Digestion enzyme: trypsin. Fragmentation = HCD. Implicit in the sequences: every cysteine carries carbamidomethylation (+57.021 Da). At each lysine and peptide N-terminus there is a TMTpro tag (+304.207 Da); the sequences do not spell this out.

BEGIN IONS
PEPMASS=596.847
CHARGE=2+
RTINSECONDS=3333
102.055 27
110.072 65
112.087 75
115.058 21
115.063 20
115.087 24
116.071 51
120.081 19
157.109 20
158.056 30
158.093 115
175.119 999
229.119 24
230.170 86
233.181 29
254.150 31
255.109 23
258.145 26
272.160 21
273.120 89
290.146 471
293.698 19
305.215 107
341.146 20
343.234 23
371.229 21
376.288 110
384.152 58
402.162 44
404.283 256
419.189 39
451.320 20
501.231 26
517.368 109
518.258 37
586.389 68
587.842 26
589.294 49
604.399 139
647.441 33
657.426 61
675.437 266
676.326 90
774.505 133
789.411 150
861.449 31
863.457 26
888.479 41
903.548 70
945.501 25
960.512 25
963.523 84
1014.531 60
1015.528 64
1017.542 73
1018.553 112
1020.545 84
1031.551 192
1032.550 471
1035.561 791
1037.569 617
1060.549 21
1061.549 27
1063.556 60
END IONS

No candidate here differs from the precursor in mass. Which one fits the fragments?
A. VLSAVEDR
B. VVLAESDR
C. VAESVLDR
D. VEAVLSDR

A, peptide VLSAVEDR.

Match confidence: secure
Explained peaks: 102.055 is E immonium | 112.087 is R-NH3 immonium | 157.109 is y_1-H2O | 158.093 is y_1-NH3 | 175.119 is y_1 | 229.119 is int VE | 254.150 is int LSA-H2O | 258.145 is int SAV | 272.160 is int LSA | 273.120 is y_2-NH3 | 290.146 is y_2 | 305.215 is tag ion | 371.229 is int LSAV | 376.288 is a_1 | 402.162 is y_3-NH3 | 404.283 is b_1 | 419.189 is y_3 | 501.231 is y_4-NH3 | 517.368 is b_2 | 518.258 is y_4 | 586.389 is b_3-H2O | 587.842 is precursor-H2O^2 | 589.294 is y_5 | 604.399 is b_3 | 647.441 is a_4 | 657.426 is b_4-H2O | 675.437 is b_4 | 676.326 is y_6 | 774.505 is b_5 | 789.411 is y_7 | 903.548 is b_6